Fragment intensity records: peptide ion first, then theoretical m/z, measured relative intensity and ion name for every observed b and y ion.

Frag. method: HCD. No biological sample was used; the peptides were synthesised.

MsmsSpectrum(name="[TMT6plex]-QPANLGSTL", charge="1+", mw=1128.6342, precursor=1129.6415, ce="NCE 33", peak_list=[(358.229, 100, "b1+"), (455.282, 7, "b2+"), (490.287, 1, "y5+"), (526.319, 19, "b3+"), (604.330, 2, "y6+"), (640.362, 41, "b4+"), (753.446, 23, "b5+"), (772.420, 28, "y8+"), (810.467, 12, "b6+"), (897.499, 11, "b7+"), (998.547, 7, "b8+")])

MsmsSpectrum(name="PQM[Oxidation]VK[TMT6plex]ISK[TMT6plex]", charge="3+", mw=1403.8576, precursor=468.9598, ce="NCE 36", peak_list=[(226.119, 69, "b2+"), (373.154, 23, "b3+"), (376.276, 45, "y1+"), (415.244, 18, "b5++"), (463.308, 85, "y2+"), (467.328, 100, "y4++"), (471.786, 3, "b6++"), (472.222, 3, "b4+"), (516.863, 82, "y5++"), (576.392, 53, "y3+"), (590.380, 53, "y6++"), (654.410, 23, "y7++"), (933.650, 3, "y4+")])

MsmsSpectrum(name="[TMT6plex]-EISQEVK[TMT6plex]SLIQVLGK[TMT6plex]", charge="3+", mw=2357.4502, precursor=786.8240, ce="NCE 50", peak_list=[(359.213, 100, "b1+"), (376.276, 20, "y1+"), (433.297, 39, "y2+"), (472.297, 34, "b2+"), (546.381, 28, "y3+"), (559.329, 25, "b3+"), (636.882, 17, "b7++"), (645.450, 11, "y4+"), (680.398, 17, "b8++"), (687.387, 28, "b4+"), (736.940, 7, "b9++"), (773.508, 9, "y5+"), (793.482, 4, "b10++"), (816.430, 57, "b5+"), (857.511, 2, "b11++"), (886.592, 6, "y6+"), (915.498, 23, "b6+"), (999.676, 2, "y7+"), (1272.756, 3, "b7+"), (1359.788, 1, "b8+")])

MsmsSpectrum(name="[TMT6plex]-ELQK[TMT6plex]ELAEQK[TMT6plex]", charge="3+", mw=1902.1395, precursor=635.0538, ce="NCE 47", peak_list=[(359.213, 100, "b1+"), (376.276, 60, "y1+"), (472.297, 51, "b2+"), (504.334, 30, "y2+"), (543.832, 23, "b5++"), (600.355, 55, "b3+"), (633.377, 25, "y3+"), (635.892, 12, "b7++"), (704.414, 25, "y4+"), (817.498, 14, "y5+"), (946.541, 13, "y6+"), (1086.656, 8, "b5+")])

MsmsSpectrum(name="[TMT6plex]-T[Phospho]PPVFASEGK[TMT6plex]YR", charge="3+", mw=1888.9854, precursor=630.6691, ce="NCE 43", peak_list=[(175.119, 100, "y1+"), (338.182, 6, "y2+"), (376.734, 33, "y4++"), (411.184, 49, "b1+"), (441.256, 20, "y5++"), (484.772, 5, "y6++"), (508.237, 6, "b2+"), (520.290, 7, "y7++"), (593.825, 18, "y8++"), (643.359, 15, "y9++"), (691.885, 84, "y10++"), (704.358, 6, "b4+"), (740.411, 51, "y11++"), (752.462, 24, "y4+"), (881.504, 7, "y5+"), (968.536, 22, "y6+"), (1039.573, 32, "y7+"), (1186.642, 29, "y8+"), (1285.710, 12, "y9+"), (1382.763, 39, "y10+")])

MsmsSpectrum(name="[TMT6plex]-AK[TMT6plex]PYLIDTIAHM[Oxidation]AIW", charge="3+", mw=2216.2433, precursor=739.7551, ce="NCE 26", peak_list=[(205.097, 27, "y1+"), (318.181, 18, "y2+"), (329.736, 18, "b2++"), (516.336, 18, "b5++"), (536.254, 9, "y4+"), (572.878, 18, "b6++"), (630.392, 55, "b7++"), (673.313, 18, "y5+"), (680.916, 27, "b8++"), (737.458, 36, "b9++"), (772.976, 100, "b10++"), (841.506, 36, "b11++"), (915.023, 9, "b12++"), (950.542, 18, "b13++"), (1007.084, 27, "b14++")])

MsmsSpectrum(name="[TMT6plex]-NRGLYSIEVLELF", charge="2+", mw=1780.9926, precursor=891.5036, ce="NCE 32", peak_list=[(166.086, 9, "y1+"), (279.170, 12, "y2+"), (408.213, 1, "y3+"), (460.761, 3, "b6++"), (517.303, 5, "b7++"), (521.297, 1, "y4+"), (581.825, 61, "b8++"), (631.359, 67, "b9++"), (687.901, 48, "b10++"), (752.422, 100, "b11++"), (808.964, 17, "b12++"), (833.483, 2, "b5+"), (920.515, 2, "b6+"), (1033.599, 2, "b7+"), (1162.642, 11, "b8+"), (1261.710, 6, "b9+"), (1374.794, 3, "b10+"), (1503.837, 4, "b11+")])

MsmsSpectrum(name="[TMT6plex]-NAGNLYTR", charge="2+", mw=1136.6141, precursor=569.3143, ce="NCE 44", peak_list=[(175.119, 59, "y1+"), (276.167, 10, "y2+"), (344.213, 28, "b1+"), (415.250, 17, "b2+"), (439.230, 9, "y3+"), (472.272, 21, "b3+"), (552.314, 5, "y4+"), (586.315, 100, "b4+"), (666.357, 2, "y5+"), (699.399, 32, "b5+"), (723.378, 6, "y6+"), (794.416, 9, "y7+"), (862.462, 6, "b6+")])

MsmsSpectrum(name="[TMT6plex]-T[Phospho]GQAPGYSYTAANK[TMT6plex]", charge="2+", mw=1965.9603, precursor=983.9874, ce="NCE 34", peak_list=[(376.276, 39, "y1+"), (411.184, 42, "b1+"), (468.206, 7, "b2+"), (490.319, 42, "y2+"), (561.356, 40, "y3+"), (596.264, 47, "b3+"), (632.393, 28, "y4+"), (650.840, 16, "y10++"), (667.301, 50, "b4+"), (686.359, 4, "y11++"), (733.441, 32, "y5+"), (821.376, 6, "b6+"), (896.504, 19, "y6+"), (983.536, 58, "y7+"), (1146.599, 10, "y8+"), (1203.621, 11, "y9+"), (1300.673, 100, "y10+"), (1371.711, 29, "y11+"), (1556.791, 19, "y13+")])

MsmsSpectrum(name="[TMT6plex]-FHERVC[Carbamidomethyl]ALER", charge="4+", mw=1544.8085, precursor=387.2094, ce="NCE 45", peak_list=[(175.119, 100, "y1+"), (257.652, 17, "b2++"), (267.152, 14, "b4+++"), (304.162, 45, "y2+"), (322.174, 9, "b3++"), (377.239, 70, "b1+"), (400.224, 31, "b4++"), (417.246, 21, "y3+"), (449.758, 4, "b5++"), (452.245, 2, "y7++"), (488.283, 13, "y4+"), (514.298, 31, "b2+"), (516.766, 4, "y8++"), (529.774, 2, "b6++"), (643.340, 14, "b3+"), (648.313, 10, "y5+"), (747.382, 7, "y6+")])